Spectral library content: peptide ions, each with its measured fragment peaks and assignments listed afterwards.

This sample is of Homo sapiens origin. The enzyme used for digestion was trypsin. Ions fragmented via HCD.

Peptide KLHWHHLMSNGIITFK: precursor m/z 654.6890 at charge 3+
110.071 [54] [Imm-H]
120.081 [34] [Imm-F]
129.102 [100] [y1-H2O]
130.086 [26] [y1-NH3]
147.112 [49] [y1]
223.155 [10] [LH-CO internal]
242.185 [17] [b2]
251.150 [27] [LH internal]
284.008 [19]
294.180 [43] [y2]
299.634 [10]
313.024 [20]
324.144 [42] [HW internal]
355.067 [10]
356.068 [11]
356.176 [15]
361.233 [16] [b3-H2O]
379.245 [18] [b3]
395.227 [57] [y3]
406.226 [42]
411.710 [10] [b6-NH3++]
420.223 [53] [b6++]
421.695 [10]
443.192 [12]
454.257 [10]
454.969 [12]
461.201 [11] [HWH internal]
462.769 [52]
476.766 [60] [b7++]
504.286 [12]
508.311 [29] [y4]
534.772 [10]
542.287 [37] [b8++]
565.321 [11] [b4]
574.294 [47] [y14+++]
598.267 [12]
607.286 [14]
612.324 [13]
630.843 [45] [y11++]
648.688 [10] [prec-H2O+++]
649.013 [33] [prec-NH3+++]
662.825 [14] [b11-NH3++]
671.333 [56] [b11++]
674.381 [10]
678.414 [13] [y6]
699.368 [22] [y12++]
702.376 [27] [b5]
705.357 [15]
711.347 [15]
713.877 [30]
727.876 [51] [b12++]
776.412 [11]
784.414 [18] [b13++]
792.422 [28]
825.934 [16] [b14-H2O++]
826.442 [24] [b14-H2O++ isotope]
835.439 [14]
839.440 [22] [b6]
860.938 [44] [y14++]
879.491 [77] [y8]
917.480 [26] [y15++]
1010.528 [97] [y9]
1123.611 [35] [y10]
1260.673 [20] [y11]
Estimated confidence: 99%